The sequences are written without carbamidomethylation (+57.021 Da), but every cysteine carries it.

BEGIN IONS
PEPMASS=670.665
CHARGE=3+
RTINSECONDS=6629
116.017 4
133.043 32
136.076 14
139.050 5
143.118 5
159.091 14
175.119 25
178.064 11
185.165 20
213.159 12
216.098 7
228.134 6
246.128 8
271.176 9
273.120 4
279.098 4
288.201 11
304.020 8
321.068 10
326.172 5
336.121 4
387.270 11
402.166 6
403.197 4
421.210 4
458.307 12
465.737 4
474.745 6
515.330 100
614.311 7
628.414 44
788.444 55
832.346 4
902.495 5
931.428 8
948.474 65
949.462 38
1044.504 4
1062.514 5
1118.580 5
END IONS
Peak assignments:
- 175.12: y1 +R
- 288.20: y2 +I
- 387.27: y3 +V
- 458.31: y4 +A
- 515.33: y5 +G
- 628.41: y6 +L
- 788.44: y7 +C
- 948.47: y8 +C
- 474.75: y8++
- 1118.58: y10 +GI
- 213.16: b2 +VL
- 614.31: b6
- 1062.51: b10
- 271.18: y2-NH3
- 1044.50: b10-H2O
- 185.17: a2
- 216.10: internal-SQ
- 228.13: internal-GAV
- 273.12: internal-SQG
- 279.10: internal-YD
- 321.07: internal-CC
- 336.12: internal-YDG
- 133.04: Imm-C(cam)
- 136.08: Imm-Y
Possible sequences: {"VLSQGEYDGICCLGAVIR": "99%"}
Modified residues: only the fixed ones; Chemical formula: C85H140N24O28S2; Theoretical neutral mass: 2008.9710 Da; Intensity explained: 78%; Measured neutral mass: 2008.973 Da; Residues whose order the peaks leave open: V1-L2, S3-E6, Y7-D8, G9-I10

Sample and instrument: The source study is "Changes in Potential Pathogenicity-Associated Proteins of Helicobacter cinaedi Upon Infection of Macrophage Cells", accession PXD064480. The biological source of the sample is Helicobacter cinaedi CCUG 18818 = ATCC BAA-847. Experimental condition: strain: ATCC BAA-847. Proteolysis: trypsin. Measured on Q Exactive HF.